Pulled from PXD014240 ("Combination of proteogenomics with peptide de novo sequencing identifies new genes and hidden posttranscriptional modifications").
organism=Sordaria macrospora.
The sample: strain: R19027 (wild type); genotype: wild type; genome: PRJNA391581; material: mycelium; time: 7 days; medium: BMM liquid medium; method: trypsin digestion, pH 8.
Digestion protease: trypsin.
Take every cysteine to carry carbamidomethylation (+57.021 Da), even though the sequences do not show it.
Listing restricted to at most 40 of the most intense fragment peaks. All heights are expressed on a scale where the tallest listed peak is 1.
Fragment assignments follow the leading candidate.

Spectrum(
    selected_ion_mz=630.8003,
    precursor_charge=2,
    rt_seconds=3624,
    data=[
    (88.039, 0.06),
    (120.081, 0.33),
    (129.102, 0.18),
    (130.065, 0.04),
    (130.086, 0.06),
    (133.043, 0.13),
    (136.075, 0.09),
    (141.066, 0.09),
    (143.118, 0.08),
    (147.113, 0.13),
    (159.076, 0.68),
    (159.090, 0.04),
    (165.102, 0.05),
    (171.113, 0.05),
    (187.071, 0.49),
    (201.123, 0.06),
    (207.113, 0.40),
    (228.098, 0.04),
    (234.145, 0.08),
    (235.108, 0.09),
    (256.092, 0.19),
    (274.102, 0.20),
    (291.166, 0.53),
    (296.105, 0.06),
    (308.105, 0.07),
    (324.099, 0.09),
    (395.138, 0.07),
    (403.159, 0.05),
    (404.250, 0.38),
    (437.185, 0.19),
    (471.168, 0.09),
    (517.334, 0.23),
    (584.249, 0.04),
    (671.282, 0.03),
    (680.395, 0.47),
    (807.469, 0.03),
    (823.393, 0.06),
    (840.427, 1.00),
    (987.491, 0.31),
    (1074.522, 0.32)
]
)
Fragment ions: 88.04: a1+; 120.08: imm(F); 129.10: y1-H2O+; 130.09: y1-NH3+; 133.04: imm(C(cam)); 136.08: imm(Y); 143.12: IG-CO internal; 147.11: y1+; 159.08: a2+; 171.11: IG internal; 187.07: b2+; 207.11: SF-CO internal; 234.15: y2+; 235.11: SF internal; 256.09: b3-H2O+; 274.10: b3+; 291.17: y3+; 296.11: CY-CO internal; 308.11: FC internal; 324.10: CY internal; 395.14: SFC internal; 403.16: b4-H2O+; 404.25: y4+; 437.19: CYL internal; 471.17: FCY internal; 517.33: y5+; 584.25: FCYL internal; 680.40: y6+; 823.39: y7-NH3+; 840.43: y7+; 987.49: y8+; 1074.52: y9+
Proposed sequence: DASFCYLIGSK (very high)
PTMs: only the fixed ones
Theoretical neutral mass: 1259.5856 Da
Mass error: +0.3 ppm
Matched intensity: 95%
Cleavages seen: 9 of 10
Taxon: Sordaria macrospora